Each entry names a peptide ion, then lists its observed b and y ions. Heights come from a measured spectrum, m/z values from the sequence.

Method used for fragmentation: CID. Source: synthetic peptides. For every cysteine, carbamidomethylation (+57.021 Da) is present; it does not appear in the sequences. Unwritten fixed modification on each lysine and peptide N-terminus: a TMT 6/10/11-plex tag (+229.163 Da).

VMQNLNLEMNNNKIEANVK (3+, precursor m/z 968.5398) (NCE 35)
	329.239/10.7 b(1)
	376.276/42.8 y(1)
	460.279/14.3 b(2)
	475.344/10.7 y(2)
	588.338/14.3 b(3)
	589.387/17.9 y(3)
	630.408/10.7 y(7) 2+
	660.424/46.4 y(4)
	702.381/21.4 b(4)
	744.451/17.9 y(9) 2+
	789.467/42.8 y(5)
	801.472/21.4 y(10) 2+
	815.465/21.4 b(5)
	866.993/25.0 y(11) 2+
	902.551/35.7 y(6)
	929.508/25.0 b(6)
	931.514/28.6 y(12) 2+
	988.056/7.1 y(13) 2+
	1001.534/25.0 b(13) 2+
	1042.592/21.4 b(7)
	1045.077/25.0 y(14) 2+
	1058.076/14.3 b(14) 2+
	1101.620/21.4 y(15) 2+
	1122.598/17.9 b(15) 2+
	1158.641/32.2 y(16) 2+
	1171.634/28.6 b(8)
	1215.138/42.8 b(17) 2+
	1222.670/21.4 y(17) 2+
	1259.809/7.1 y(7)
	1264.672/39.3 b(18) 2+
	1288.190/57.1 y(18) 2+
	1302.675/7.1 b(9)
	1373.852/100.0 y(8)
	1416.718/7.1 b(10)
	1487.895/3.6 y(9)
	1530.761/7.1 b(11)
	1601.938/3.6 y(10)
	1644.804/3.6 b(12)
	1732.978/3.6 y(11)

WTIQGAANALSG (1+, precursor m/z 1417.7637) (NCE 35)
	416.250/4.0 b(1)
	517.297/12.0 b(2)
	630.381/16.0 b(3)
	758.440/39.0 b(4)
	788.390/2.0 y(9)
	815.461/27.0 b(5)
	886.498/53.0 b(6)
	901.474/1.0 y(10)
	957.536/39.0 b(7)
	1071.578/61.0 b(8)
	1142.616/100.0 b(9)
	1255.700/91.0 b(10)
	1342.732/46.0 b(11)

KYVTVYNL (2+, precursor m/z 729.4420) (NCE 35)
	409.208/1.0 y(3)
	475.807/20.0 b(4) 2+
	525.342/28.0 b(5) 2+
	587.428/3.0 b(1)
	606.873/42.0 b(6) 2+
	663.895/100.0 b(7) 2+
	750.491/2.0 b(2)
	849.560/5.0 b(3)
	950.608/4.0 b(4)
	1049.676/8.0 b(5)
	1212.739/4.0 b(6)

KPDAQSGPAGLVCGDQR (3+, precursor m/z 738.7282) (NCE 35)
	294.218/3.0 b(1) 2+
	303.178/33.0 y(2)
	400.258/57.0 b(3) 2+
	435.776/3.0 b(4) 2+
	475.226/2.0 y(4)
	499.805/9.0 b(5) 2+
	536.764/4.0 y(10) 2+
	543.321/11.0 b(6) 2+
	571.832/18.0 b(7) 2+
	587.428/13.0 b(1)
	620.359/4.0 b(8) 2+
	635.257/9.0 y(5)
	655.877/19.0 b(9) 2+
	684.481/23.0 b(2)
	708.338/3.0 y(14) 2+
	734.325/1.0 y(6)
	740.930/3.0 b(11) 2+
	790.464/18.0 b(12) 2+
	799.508/9.0 b(3)
	814.378/2.0 y(16) 2+
	847.409/3.0 y(7)
	870.545/6.0 b(4)
	898.990/2.0 b(14) 2+
	904.431/11.0 y(8)
	956.504/100.0 b(15) 2+
	975.468/2.0 y(9)
	998.604/5.0 b(5)
	1020.533/2.0 b(16) 2+
	1072.520/8.0 y(10)
	1085.635/3.0 b(6)
	1129.542/6.0 y(11)
	1142.657/5.0 b(7)
	1216.574/5.0 y(12)
	1415.670/13.0 y(14)
	1627.749/2.0 y(16)

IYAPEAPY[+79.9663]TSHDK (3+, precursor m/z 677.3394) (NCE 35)
	314.684/10.0 y(3) 2+
	343.254/7.0 b(1)
	358.200/2.0 y(4) 2+
	376.276/25.0 y(1)
	408.724/3.0 y(5) 2+
	491.303/15.0 y(2)
	506.318/5.0 b(2)
	530.239/5.0 y(6) 2+
	577.355/23.0 b(3)
	578.766/100.0 y(7) 2+
	614.284/40.0 y(8) 2+
	628.362/23.0 y(3)
	715.394/9.0 y(4)
	727.332/10.0 y(10) 2+
	762.850/2.0 y(11) 2+
	770.358/5.0 b(11) 2+
	803.450/33.0 b(5)
	816.441/8.0 y(5)
	827.871/9.0 b(12) 2+
	844.382/4.0 y(12) 2+
	874.487/54.0 b(6)
	1059.471/2.0 y(6)
	1156.524/6.0 y(7)
	1214.570/2.0 b(8)
	1227.561/1.0 y(8)

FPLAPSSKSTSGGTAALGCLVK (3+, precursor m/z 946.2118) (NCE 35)
	376.276/13.0 y(1)
	377.239/18.0 b(1)
	474.291/3.0 b(2)
	475.344/6.0 y(2)
	587.375/9.0 b(3)
	588.428/6.0 y(3)
	643.897/2.0 b(8) 2+
	658.413/15.0 b(4)
	687.413/3.0 b(9) 2+
	737.937/3.0 b(10) 2+
	748.459/5.0 y(4)
	781.453/4.0 b(11) 2+
	805.480/19.0 y(5)
	809.964/3.0 b(12) 2+
	838.475/4.0 b(13) 2+
	842.497/2.0 b(6)
	888.998/6.0 b(14) 2+
	918.564/15.0 y(6)
	924.517/11.0 b(15) 2+
	929.529/2.0 b(7)
	954.553/2.0 y(15) 2+
	960.036/15.0 b(16) 2+
	989.602/9.0 y(7)
	998.069/3.0 y(16) 2+
	1016.578/16.0 b(17) 2+
	1041.585/2.0 y(17) 2+
	1045.088/4.0 b(18) 2+
	1060.639/4.0 y(8)
	1090.111/61.0 y(18) 2+
	1125.104/4.0 b(19) 2+
	1125.630/21.0 y(19) 2+
	1161.686/2.0 y(9)
	1182.172/11.0 y(20) 2+
	1218.708/3.0 y(10)
	1231.180/100.0 b(21) 2+
	1275.729/5.0 y(11)
	1286.787/1.0 b(8)
	1362.761/3.0 y(12)
	1463.809/2.0 y(13)
	1550.841/2.0 y(14)